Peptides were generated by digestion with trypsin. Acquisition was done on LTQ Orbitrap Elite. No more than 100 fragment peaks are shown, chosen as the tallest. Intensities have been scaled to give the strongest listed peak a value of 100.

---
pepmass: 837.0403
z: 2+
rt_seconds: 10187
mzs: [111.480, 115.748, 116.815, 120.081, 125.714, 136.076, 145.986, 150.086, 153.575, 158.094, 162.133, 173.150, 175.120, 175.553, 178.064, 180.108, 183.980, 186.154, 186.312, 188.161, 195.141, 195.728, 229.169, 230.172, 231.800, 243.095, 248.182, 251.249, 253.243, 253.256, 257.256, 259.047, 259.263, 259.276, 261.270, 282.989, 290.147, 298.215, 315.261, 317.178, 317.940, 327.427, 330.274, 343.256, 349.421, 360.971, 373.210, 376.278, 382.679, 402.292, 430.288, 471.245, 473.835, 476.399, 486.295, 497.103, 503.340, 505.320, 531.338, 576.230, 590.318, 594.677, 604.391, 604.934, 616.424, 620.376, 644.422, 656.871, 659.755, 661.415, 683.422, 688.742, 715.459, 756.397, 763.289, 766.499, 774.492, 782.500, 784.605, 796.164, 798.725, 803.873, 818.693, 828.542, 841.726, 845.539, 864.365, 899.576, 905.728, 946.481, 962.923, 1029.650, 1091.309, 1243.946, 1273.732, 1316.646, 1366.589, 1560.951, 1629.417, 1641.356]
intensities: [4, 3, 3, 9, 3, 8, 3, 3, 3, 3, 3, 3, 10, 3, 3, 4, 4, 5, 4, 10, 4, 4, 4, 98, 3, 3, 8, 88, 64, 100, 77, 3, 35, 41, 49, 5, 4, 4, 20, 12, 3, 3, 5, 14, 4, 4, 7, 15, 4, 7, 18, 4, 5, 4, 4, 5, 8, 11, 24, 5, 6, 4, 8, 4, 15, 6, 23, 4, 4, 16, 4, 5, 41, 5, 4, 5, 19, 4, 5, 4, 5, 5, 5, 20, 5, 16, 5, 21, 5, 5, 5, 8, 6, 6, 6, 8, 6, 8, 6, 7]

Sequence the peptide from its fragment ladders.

A precursor at m/z 837.0403 with charge 2+ means a neutral mass of 1672.066 Da.

y ladder as read from the C-terminus, with water plus a proton (19.018) as the base:
y1 376.278: +357.260 = K(+229.16)
y2 505.320: +129.042 = E
y3 604.391: +99.071 = V
y4 661.415: +57.024 = G
y5 774.492: +113.077 = L/I
y6 845.539: +71.047 = A
y8 1029.650: +184.111 = a gap that could be A + L/I
From the final y ion to the whole peptide (MH+): 643.42 = a gap that could be G + K(+229.16), after taking off the terminal +229.16

b ladder from the N-terminus, baseline proton = 1.007:
b1 343.256: +342.249 = L/I with the terminal +229.16
b2 430.288: +87.032 = S
b3 531.338: +101.050 = T
b4 644.422: +113.084 = L/I
b5 715.459: +71.037 = A
b6 828.542: +113.083 = L/I
b7 899.576: +71.034 = A

The matched peptide reads [TMT6plex]-LSTIALALGVEK[TMT6plex] and has a calculated mass of 1672.054 Da. The masses do not tell L from I, so that choice is not read from the ladders.

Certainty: secure
Annotation: intact tag at 230.17 | int(IAL) at 298.22 | a1 at 315.26 | b1 at 343.26 | int(STIA) at 373.21 | y1 at 376.28 | a2 at 402.29 | b2 at 430.29 | a3 at 503.34 | y2 at 505.32 | b3 at 531.34 | y3 at 604.39 | a4 at 616.42 | b4 at 644.42 | y4 at 661.42 | b5 at 715.46 | y5 at 774.49 | b6 at 828.54 | y6 at 845.54 | b7 at 899.58 | y8 at 1029.65